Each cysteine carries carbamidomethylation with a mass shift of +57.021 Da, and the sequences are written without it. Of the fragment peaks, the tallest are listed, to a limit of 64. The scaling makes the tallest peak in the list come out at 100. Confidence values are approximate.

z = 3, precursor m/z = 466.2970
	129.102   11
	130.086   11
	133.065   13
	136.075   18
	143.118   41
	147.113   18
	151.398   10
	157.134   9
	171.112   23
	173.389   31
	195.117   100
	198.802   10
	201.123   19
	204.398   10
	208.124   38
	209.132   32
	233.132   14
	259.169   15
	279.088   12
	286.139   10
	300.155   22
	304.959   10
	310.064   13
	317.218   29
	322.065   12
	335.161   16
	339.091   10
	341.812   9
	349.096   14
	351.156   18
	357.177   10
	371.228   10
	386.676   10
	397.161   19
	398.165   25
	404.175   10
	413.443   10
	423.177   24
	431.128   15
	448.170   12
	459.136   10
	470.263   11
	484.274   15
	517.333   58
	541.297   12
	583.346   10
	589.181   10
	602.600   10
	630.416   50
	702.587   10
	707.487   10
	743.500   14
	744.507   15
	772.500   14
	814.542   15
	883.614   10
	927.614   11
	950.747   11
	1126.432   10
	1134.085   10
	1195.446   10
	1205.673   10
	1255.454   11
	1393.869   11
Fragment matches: {"517.333": "y5", "630.416": "y6", "143.118": "a2", "317.218": "y3", "171.112": "b2", "300.155": "internal ADL", "147.113": "y1", "259.169": "y5^2+", "814.542": "y8", "743.500": "y7", "129.102": "y1-H2O", "470.263": "b5", "130.086": "y1-NH3", "927.614": "y9", "583.346": "b6", "371.228": "internal LSLG", "286.139": "internal VAD", "357.177": "b4"}
Peptide matches:
- AVADLLALLSLGIK (99%)
Modified residues: none | Chemical formula: C65H117N15O18 | Precursor mass error: -0.7 ppm | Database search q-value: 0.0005 | Order not fixed by the main ion series: A1-V2, A3-D4, S10-L11, G12-I13

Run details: Sample details: organism: human gut microbiota; material: fecal microbes (stool). Protease: trypsin. Acquisition details: instrument Orbitrap Fusion, fragmentation HCD.